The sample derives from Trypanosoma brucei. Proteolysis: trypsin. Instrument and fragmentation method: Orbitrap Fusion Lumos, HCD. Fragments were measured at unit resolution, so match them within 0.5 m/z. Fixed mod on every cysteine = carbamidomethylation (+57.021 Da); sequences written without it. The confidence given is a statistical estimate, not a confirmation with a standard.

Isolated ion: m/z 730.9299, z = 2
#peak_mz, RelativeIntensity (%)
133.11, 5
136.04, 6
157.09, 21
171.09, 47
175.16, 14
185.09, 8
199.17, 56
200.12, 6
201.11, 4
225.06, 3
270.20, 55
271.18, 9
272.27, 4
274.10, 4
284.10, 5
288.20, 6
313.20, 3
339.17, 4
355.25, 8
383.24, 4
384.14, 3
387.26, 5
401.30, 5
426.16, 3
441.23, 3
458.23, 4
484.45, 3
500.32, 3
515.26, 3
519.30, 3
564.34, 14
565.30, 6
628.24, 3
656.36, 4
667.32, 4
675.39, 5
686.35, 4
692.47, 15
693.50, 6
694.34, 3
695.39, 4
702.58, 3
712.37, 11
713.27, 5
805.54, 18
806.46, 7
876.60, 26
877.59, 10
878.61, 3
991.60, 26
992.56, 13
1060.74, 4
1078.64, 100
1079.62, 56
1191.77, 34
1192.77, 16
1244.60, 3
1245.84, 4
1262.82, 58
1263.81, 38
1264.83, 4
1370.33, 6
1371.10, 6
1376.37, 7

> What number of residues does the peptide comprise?
Peptide length = 13 residues.

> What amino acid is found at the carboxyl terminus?
R, arginine.

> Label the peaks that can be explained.
- 175.16: y(1)+ +R
- 288.20: y(2)+ +L
- 401.30: y(3)+ +L
- 564.34: y(4)+ +Y
- 692.47: y(5)+ +Q
- 805.54: y(6)+ +L
- 876.60: y(7)+ +A
- 991.60: y(8)+ +D
- 1078.64: y(9)+ +S
- 1191.77: y(10)+ +I
- 1262.82: y(11)+ +A
- 199.17: b(2)+ +VV
- 270.20: b(3)+ +A
- 656.36: b(7)+
- 157.09: y(1)-H2O+
- 675.39: y(5)-NH3+
- 171.09: a(2)+
- 355.25: a(4)+
- 136.04: Imm-Y
- 565.30: y(4)+ isotope
- 693.50: y(5)+ isotope
- 806.46: y(6)+ isotope
- 877.59: y(7)+ isotope
- 992.56: y(8)+ isotope
- 1079.62: y(9)+ isotope
- 1192.77: y(10)+ isotope
- 1263.81: y(11)+ isotope

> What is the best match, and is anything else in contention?
VVAISDALQYLLR (confidence 99%)

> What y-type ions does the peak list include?
y1, y2, y3, y4, y5, y6, y7, y8, y9, y10 and y11.

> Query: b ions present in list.
b2, b3 and b7.

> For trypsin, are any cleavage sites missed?
No site was missed.